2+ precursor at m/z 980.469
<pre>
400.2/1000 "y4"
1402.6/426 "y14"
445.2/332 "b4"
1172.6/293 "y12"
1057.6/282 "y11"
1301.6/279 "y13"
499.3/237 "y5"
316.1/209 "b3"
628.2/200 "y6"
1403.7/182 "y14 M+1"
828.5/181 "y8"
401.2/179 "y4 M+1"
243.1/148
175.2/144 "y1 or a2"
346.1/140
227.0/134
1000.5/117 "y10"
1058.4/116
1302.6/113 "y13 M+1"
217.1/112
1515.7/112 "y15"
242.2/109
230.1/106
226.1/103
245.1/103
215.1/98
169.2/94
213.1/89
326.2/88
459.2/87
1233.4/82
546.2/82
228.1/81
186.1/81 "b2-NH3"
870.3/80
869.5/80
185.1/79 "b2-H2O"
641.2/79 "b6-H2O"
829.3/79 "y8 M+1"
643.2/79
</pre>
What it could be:
1. VCLEITEDGGDSIEVPGAR	near certain, 99%
PTMs: none | Formula: C81H134N22O32S | Monoisotopic mass: 1958.9255 Da | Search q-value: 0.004 | Protein's organism: Homo sapiens | Measured neutral mass: 1958.923 Da | Order taken from the database: V1-L3, G10-D11, S12-I13, P16-R19

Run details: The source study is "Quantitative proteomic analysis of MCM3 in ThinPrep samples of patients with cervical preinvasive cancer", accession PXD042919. The sample is from Homo sapiens. Experimental condition: material: cervical cytology cells (ThinPrep liquid-based sample); method: Orbitrap Fusion Lumos, DDA. The protease here was trypsin. Fragment masses are of low resolution, good to about 0.5 m/z.